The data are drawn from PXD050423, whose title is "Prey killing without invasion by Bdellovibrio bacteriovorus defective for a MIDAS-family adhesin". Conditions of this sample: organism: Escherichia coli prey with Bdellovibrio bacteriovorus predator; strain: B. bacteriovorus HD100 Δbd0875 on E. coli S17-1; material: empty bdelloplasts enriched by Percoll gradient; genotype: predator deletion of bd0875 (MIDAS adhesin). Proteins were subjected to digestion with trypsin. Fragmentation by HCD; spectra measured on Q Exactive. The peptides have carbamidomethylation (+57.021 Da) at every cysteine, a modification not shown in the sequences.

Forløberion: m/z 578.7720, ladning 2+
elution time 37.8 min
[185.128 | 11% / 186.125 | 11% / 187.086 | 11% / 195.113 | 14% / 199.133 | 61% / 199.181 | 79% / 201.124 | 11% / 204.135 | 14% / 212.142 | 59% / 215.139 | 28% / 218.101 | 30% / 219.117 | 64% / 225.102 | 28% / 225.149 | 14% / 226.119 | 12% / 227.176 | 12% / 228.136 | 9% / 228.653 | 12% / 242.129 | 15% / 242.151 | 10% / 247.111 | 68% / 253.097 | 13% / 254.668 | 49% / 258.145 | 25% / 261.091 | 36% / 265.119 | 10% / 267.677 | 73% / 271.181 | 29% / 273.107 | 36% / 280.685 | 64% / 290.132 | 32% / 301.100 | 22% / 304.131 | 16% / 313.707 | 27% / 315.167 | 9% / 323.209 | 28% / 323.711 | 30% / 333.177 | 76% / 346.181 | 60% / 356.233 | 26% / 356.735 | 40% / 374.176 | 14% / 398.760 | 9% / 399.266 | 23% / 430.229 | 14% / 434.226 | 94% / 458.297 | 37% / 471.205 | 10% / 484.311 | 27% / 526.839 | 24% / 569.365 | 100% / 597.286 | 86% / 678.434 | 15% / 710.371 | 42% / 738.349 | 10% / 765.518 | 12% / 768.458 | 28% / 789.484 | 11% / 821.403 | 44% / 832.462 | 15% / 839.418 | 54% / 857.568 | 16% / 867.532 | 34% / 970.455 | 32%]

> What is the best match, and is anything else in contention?
WMEIYTGEK - 0.99

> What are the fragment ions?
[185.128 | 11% none / 186.125 | 11% none / 187.086 | 11% none / 195.113 | 14% none / 199.133 | 61% none / 199.181 | 79% none / 201.124 | 11% none / 204.135 | 14% none / 212.142 | 59% none / 215.139 | 28% none / 218.101 | 30% none / 219.117 | 64% none / 225.102 | 28% none / 225.149 | 14% none / 226.119 | 12% none / 227.176 | 12% none / 228.136 | 9% none / 228.653 | 12% none / 242.129 | 15% none / 242.151 | 10% none / 247.111 | 68% none / 253.097 | 13% none / 254.668 | 49% none / 258.145 | 25% y2-H2O / 261.091 | 36% none / 265.119 | 10% none / 267.677 | 73% none / 271.181 | 29% none / 273.107 | 36% none / 280.685 | 64% none / 290.132 | 32% a2 / 301.100 | 22% none / 304.131 | 16% none / 313.707 | 27% none / 315.167 | 9% y3-H2O / 323.209 | 28% none / 323.711 | 30% none / 333.177 | 76% y3 / 346.181 | 60% none / 356.233 | 26% none / 356.735 | 40% none / 374.176 | 14% internal MEI / 398.760 | 9% none / 399.266 | 23% none / 430.229 | 14% none / 434.226 | 94% y4 / 458.297 | 37% none / 471.205 | 10% none / 484.311 | 27% none / 526.839 | 24% none / 569.365 | 100% none / 597.286 | 86% y5 / 678.434 | 15% none / 710.371 | 42% y6 / 738.349 | 10% none / 765.518 | 12% none / 768.458 | 28% none / 789.484 | 11% none / 821.403 | 44% y7-H2O / 832.462 | 15% none / 839.418 | 54% y7 / 857.568 | 16% none / 867.532 | 34% none / 970.455 | 32% y8]

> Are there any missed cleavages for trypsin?
Zero missed sites.

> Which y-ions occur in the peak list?
y3, y4, y5, y6, y7 and y8.

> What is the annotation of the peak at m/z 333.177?
The peak at m/z 333.177 comes from y3, that is, the last 3 residues (GEK), charge 1+.

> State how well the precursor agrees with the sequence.
Theoretical m/z = 578.7708, thus error = +2.1 ppm.